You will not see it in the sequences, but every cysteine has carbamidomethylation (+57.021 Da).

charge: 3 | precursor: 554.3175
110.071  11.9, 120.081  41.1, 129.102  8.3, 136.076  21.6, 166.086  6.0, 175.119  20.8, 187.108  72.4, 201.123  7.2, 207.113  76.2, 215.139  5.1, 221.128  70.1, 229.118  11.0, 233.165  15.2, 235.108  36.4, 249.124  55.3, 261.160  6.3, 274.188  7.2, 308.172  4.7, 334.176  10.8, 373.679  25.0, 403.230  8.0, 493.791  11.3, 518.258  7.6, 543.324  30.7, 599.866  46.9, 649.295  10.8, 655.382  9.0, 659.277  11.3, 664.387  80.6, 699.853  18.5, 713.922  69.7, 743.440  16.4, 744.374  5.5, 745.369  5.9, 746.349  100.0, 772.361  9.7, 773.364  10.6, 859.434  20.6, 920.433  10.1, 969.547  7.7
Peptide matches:
- SFVEIVSRPSLATVR | 0.99
Intensity explained: 55%
Measured neutral mass: 1659.931 Da
Termini: one end was not made by the enzyme
Order not shown by the fragments: S1-F2, S7-R8, P9-T13
Fragment annotation:
  664.39 y12²⁺
  207.11 a2
  187.11 internal VS
  713.92 y13²⁺
  599.87 y11²⁺
  120.08 F immonium
  235.11 b2
  543.32 y10²⁺
  175.12 y1
  743.44 y7
  493.79 y9²⁺
  229.12 internal VE
  334.18 b3
  655.38 y12-H2O²⁺
  969.55 y9-NH3
  201.12 internal SL
  274.19 y2

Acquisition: The proteins were cleaved with trypsin. Mass spectrometer: Orbitrap Exploris 480. Fragmentation method: HCD.